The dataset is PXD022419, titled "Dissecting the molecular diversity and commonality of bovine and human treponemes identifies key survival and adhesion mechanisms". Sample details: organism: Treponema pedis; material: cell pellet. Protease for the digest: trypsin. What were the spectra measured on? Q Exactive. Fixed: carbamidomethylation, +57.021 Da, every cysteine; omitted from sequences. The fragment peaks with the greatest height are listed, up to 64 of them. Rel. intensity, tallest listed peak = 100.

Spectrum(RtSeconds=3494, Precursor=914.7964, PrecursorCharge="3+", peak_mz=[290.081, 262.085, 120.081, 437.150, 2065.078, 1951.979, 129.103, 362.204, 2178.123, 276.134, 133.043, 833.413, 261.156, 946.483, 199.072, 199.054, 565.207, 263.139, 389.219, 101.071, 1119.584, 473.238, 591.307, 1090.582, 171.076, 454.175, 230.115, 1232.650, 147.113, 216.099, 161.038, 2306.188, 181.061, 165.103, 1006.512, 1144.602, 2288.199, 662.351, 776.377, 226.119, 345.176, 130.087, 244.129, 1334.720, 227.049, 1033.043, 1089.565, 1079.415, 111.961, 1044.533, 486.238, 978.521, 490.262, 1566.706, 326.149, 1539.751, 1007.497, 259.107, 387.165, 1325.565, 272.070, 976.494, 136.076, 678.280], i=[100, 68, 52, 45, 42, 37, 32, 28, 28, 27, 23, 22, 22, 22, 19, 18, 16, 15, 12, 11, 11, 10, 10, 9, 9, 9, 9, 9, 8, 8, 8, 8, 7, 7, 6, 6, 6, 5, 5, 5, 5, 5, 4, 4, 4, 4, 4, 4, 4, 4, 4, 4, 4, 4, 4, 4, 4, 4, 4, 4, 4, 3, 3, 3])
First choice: CEFQLITNNRPYFILGNATQTNK
Confidence: secure, 99%
Alternative assignments: none in contention
Molecular formula: C121H188N34O37S
Precursor mass error: +2.9 ppm
Cleavages seen: 14 of 22
Source protein: Lipoprotein (TPE_2738, S5ZXH5)
Location: 146-168
Measured neutral mass: 2741.367 Da
Ion assignments:
imm. Q	101.07
imm. F	120.08
y1-H2O	129.10
y1-NH3	130.09
a1	133.04
imm. Y	136.08
y1	147.11
int TN	216.10
int TQ	230.12
y2-NH3	244.13
y2	261.16
a2	262.09
b2-H2O	272.07
int FQ	276.13
b2	290.08
y3-NH3	345.18
y3	362.20
int FQL	389.22
b3	437.15
y4-NH3	473.24
int TNNR	486.24
y4	490.26
b4	565.21
y5	591.31
y6	662.35
b5	678.28
y7	776.38
y8	833.41
y9	946.48
y17++	976.49
y18++	1033.04
y19++	1089.57
y20-H2O++	1144.60
y17	1951.98
y18	2065.08
y19	2178.12
y20-H2O	2288.20
y20	2306.19